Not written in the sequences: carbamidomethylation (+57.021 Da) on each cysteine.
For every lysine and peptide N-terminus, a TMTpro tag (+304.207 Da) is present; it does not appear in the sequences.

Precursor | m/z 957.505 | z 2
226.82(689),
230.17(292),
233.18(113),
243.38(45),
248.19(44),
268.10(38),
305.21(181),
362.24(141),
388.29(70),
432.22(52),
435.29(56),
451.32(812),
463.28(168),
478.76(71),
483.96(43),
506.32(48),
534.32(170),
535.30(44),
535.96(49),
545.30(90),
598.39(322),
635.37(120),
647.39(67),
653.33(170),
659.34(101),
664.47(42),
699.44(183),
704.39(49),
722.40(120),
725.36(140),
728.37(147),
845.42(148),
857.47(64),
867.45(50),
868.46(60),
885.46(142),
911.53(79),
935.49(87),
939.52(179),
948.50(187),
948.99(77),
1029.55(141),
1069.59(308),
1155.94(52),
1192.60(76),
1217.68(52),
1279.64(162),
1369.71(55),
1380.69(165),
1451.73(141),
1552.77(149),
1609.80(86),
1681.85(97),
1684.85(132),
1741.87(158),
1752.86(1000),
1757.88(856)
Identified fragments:
432.22 → y3 +QER
545.30 → y4 +L
659.34 → y5 +N
845.42 → y6 +W
1029.55 → y8 +AI
1192.60 → y9 +Y
1279.64 → y10 +S
1380.69 → y11 +T
1451.73 → y12 +A
1552.77 → y13 +T
362.24 → b1 +G
463.28 → b2 +T
534.32 → b3 +A
635.37 → b4 +T
722.40 → b5 +S
885.46 → b6 +Y
1069.59 → b8 +AI
1369.71 → b10 +WN
704.39 → b5-H2O
867.45 → b6-H2O
435.29 → a2
506.32 → a3
857.47 → a6
948.50 → prec-H2O++
948.99 → prec-NH3++
305.21 → tag ion
Proposed peptide: GTATSYAIWNLQER
Estimated confidence: 0.99
Chemical formula: C79[13C]7H133N21[15N]2O26
Theoretical neutral mass: 1912.9968 Da
Cleavages seen: 10 of 13
Source protein: Large ribosomal subunit assembly factor BipA (typA, Q6MRF0)
Residues: 495-508
Protein's organism: Bdellovibrio bacteriovorus
Residues the ladder does not order: A7-I8, Q12-R14

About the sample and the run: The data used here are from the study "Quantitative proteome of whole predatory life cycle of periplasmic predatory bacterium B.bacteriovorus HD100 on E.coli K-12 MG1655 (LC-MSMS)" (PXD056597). Sample organism: Bdellovibrio bacteriovorus HD100. Sample details: strain: HD100 and K-12 MG1655; material: cell pellet; genotype: wild type; medium: Ca/HEPES buffer. The protein sample was treated with trypsin for digestion. Acquisition instrument: Orbitrap Fusion Lumos.